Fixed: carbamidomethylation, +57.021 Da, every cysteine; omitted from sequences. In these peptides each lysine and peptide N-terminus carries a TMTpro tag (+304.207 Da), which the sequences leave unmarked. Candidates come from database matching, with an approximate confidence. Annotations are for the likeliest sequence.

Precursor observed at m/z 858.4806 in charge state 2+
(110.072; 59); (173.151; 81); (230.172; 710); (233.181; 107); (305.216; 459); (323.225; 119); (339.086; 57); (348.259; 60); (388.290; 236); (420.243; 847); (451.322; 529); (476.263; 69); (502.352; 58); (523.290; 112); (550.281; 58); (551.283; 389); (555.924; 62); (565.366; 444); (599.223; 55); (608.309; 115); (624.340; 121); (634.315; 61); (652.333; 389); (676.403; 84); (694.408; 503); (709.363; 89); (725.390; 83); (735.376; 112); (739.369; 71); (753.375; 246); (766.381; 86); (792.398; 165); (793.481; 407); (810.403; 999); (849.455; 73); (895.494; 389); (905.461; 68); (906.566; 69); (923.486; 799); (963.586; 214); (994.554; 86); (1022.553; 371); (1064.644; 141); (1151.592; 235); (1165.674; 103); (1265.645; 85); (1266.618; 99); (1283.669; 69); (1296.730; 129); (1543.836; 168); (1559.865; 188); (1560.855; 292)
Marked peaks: 451.32 -> y1 +K, 565.37 -> y2 +N, 694.41 -> y3 +E, 793.48 -> y4 +V, 906.57 -> y5 +I, 963.59 -> y6 +G, 1064.64 -> y7 +T, 1165.67 -> y8 +T, 1296.73 -> y9 +M, 420.24 -> b1 +D, 551.28 -> b2 +M, 652.33 -> b3 +T, 753.38 -> b4 +T, 810.40 -> b5 +G, 923.49 -> b6 +I, 1022.55 -> b7 +V, 1151.59 -> b8 +E, 1265.65 -> b9 +N, 676.40 -> y3-H2O, 634.32 -> b3-H2O, 735.38 -> b4-H2O, 792.40 -> b5-H2O, 523.29 -> a2, 624.34 -> a3, 725.39 -> a4, 895.49 -> a6, 305.22 -> tag ion
Proposed sequence: DMTTGIVENK
Certainty: 99%
Close rivals: none found
Modified residues: only the fixed ones | Theoretical neutral mass: 1714.9421 Da | Intensity explained: 73% | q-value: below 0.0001

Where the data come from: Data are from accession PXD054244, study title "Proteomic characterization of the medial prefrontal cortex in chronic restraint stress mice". The sample is from Mus musculus. Sample conditions: material: medial prefrontal cortex. Digestion enzyme: trypsin. Data acquired on Orbitrap Fusion Lumos.